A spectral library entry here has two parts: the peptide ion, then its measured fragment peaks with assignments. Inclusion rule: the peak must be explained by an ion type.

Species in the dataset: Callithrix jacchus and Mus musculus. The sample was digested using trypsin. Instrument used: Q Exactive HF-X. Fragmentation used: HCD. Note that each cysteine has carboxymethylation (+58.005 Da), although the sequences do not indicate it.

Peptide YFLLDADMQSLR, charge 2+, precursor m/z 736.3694
104.053 8 Imm-M
120.081 93 Imm-F
136.076 100 Imm-Y
173.128 9 internal-SL-CO
175.119 21 y1
183.113 8 internal-SL-H2O
199.181 13 internal-LL-CO
201.123 26 internal-SL
216.097 5 internal-QS
227.175 11 internal-LL
229.117 18 internal-LD
233.164 11 internal-FL-CO
261.158 10 internal-FL
283.143 68 a2
311.138 65 b2
342.204 8 internal-LLD
424.221 14 b3
634.334 20 y5
749.357 9 y6
820.400 23 y7
935.423 46 y8
1048.508 32 y9
1161.588 23 y10
Probability: 99%

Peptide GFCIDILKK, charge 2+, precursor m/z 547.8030
84.081 12 Imm-K-NH3
86.097 100 Imm-L/I
88.040 6 Imm-D
120.081 32 Imm-F
129.102 17 y1-H2O
130.086 6 y1-NH3
147.112 11 y1
177.102 20 a2
205.097 6 b2
275.208 2 y2
616.402 3 y5
729.482 3 y6
890.495 4 y7
Probability: 90%